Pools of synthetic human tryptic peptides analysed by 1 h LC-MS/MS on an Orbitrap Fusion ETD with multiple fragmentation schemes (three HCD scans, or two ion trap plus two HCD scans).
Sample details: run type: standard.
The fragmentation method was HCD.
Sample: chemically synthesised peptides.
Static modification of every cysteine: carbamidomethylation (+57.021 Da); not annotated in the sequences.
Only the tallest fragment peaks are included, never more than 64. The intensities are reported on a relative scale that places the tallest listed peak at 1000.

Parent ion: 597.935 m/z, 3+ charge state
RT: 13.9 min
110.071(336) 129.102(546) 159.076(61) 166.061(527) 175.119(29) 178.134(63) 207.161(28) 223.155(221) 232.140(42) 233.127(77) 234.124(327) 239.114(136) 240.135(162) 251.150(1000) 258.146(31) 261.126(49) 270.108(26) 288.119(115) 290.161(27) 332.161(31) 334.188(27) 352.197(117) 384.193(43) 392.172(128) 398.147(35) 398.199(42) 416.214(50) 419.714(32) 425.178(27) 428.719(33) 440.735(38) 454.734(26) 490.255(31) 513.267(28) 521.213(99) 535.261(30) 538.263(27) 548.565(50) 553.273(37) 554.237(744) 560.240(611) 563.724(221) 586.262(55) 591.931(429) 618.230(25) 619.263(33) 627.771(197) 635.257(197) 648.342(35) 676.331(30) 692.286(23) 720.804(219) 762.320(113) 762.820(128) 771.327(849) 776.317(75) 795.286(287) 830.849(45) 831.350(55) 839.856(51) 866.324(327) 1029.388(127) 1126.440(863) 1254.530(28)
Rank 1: IHTGEKPYACNECGR
ID confidence: 0.99
Other contenders: n/a
Modified residues: only the fixed ones | Formula: C73H114N24O25S2 | Intensity explained: 74% | Order not shown by the fragments: none
Interpreted peaks:
y1 +R: 175.12
y2 +G: 232.14
y3 +C: 392.17
y4 +E: 521.21
y5 +N: 635.26
y6 +C: 795.29
y6²⁺: 398.15
y7 +A: 866.32
y8 +Y: 1029.39
y9 +P: 1126.44
y9²⁺: 563.72
y10 +K: 1254.53
y10²⁺: 627.77
y11²⁺ +E: 692.29
y12²⁺ +G: 720.80
y13²⁺ +T: 771.33
y14²⁺ +H: 839.86
y14³⁺: 560.24
b2 +IH: 251.15
b3 +T: 352.20
b5 +GE: 538.26
y5-NH3: 618.23
y10-NH3²⁺: 619.26
y13-H2O²⁺: 762.32
y13-NH3²⁺: 762.82
y14-H2O²⁺: 830.85
y14-NH3²⁺: 831.35
b3-H2O: 334.19
b6-H2O: 648.34
b8-H2O²⁺: 454.73
b9-H2O²⁺: 490.26
a2: 223.16
parent-H2O³⁺: 591.93
internal TG: 159.08
internal PY-CO: 233.13
internal HT: 239.11
internal EK-H2O: 240.14
internal EK: 258.15
internal PY: 261.13
internal TGE-H2O: 270.11
internal TGE: 288.12
internal PYA: 332.16
internal TGEK: 416.21
internal HTGE: 425.18
Imm-H: 110.07